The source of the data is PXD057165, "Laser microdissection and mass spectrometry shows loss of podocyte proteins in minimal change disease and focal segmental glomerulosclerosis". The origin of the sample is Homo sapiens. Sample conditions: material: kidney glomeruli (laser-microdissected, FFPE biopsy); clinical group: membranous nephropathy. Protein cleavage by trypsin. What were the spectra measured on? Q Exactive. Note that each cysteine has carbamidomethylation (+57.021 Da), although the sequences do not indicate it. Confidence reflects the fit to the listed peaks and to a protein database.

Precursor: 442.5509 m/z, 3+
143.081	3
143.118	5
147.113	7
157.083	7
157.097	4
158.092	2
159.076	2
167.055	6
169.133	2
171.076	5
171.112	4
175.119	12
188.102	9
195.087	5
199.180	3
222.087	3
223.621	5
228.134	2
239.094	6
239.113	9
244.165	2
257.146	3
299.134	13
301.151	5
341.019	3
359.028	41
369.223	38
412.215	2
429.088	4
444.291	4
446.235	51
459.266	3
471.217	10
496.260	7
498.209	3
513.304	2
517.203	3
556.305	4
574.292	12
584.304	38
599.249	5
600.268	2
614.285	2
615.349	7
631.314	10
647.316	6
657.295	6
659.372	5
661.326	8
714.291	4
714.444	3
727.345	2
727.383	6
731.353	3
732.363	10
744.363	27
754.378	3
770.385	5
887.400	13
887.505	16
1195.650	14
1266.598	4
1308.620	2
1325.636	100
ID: RRAEVDTYCR [good, 90%]
Modifications: only the fixed ones; Formula: C53H88N20O18S; Precursor error: +0.2 ppm; Matched intensity: 23%; Bond coverage: 6 of 9; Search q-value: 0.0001; Order not shown by the fragments: R1-E4
Peak annotations: y1-NH3 158.09; y1 175.12; b4++ 257.15; b8++ 496.26; y3 498.21; y4 599.25; y5 714.29; b6 727.38; prec 1325.64